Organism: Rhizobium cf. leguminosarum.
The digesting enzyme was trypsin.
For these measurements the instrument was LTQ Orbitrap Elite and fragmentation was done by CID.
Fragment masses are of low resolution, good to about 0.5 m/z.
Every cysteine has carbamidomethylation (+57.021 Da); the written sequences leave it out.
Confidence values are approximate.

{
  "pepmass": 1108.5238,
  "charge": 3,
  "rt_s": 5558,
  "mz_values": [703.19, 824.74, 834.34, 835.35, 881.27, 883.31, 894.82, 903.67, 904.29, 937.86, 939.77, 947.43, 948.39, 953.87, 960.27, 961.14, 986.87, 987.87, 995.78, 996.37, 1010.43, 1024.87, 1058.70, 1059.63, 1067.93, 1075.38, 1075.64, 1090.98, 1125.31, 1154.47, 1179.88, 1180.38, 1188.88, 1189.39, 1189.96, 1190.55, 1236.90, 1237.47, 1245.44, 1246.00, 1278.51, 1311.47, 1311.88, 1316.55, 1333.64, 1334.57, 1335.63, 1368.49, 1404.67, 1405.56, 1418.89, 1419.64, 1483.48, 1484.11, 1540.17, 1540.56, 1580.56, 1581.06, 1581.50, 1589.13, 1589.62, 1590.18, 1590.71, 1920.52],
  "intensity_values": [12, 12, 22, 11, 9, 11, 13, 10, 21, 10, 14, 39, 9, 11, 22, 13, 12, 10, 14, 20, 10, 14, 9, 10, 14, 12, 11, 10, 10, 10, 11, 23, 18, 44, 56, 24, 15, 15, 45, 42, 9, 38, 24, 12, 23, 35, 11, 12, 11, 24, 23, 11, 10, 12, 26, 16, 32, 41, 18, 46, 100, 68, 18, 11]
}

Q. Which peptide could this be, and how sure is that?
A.
1. GYAYSVDHPDEACDLLIAGSNGALMNTELVK: high, 99%

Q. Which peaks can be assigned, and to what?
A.
y6 or y14^2: 703.19
y7: 834.34
y7+i: 835.35
b16-H2O^2: 894.82
b16^2: 904.29
y8: 947.43
y8+i: 948.39
b17^2: 960.27
b18-H2O^2: 986.87
b18^2: 996.37
y19^2: 1010.43
b19^2: 1024.87
b20^2: 1067.93
y10: 1075.38
b21^2: 1125.31
b23^2: 1188.88
b24^2: 1245.44
b25^2: 1311.47
y13-NH3: 1316.55
y13: 1333.64
b26^2: 1368.49
y14: 1404.67
b27^2: 1418.89
b28^2: 1483.48
b29^2: 1540.17
b14: 1580.56
b30^2: 1589.62

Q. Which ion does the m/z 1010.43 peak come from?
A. The ion observed at m/z 1010.43 is y19^2. It represents the last 19 residues (CDLLIAGSNGALMNTELVK), charge 2+.

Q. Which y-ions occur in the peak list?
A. y7, y8, y10, y13, y14 and y19.

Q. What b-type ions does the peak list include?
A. b14, b16, b17, b18, b19, b20, b21, b23, b24, b25, b26, b27, b28, b29 and b30.

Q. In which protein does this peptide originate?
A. Thiamine pyrimidine synthase (A4U53_12130, A0A179C0L7, Rhizobium leguminosarum), residues 242 to 272; it is shared, with other genes numbering 1.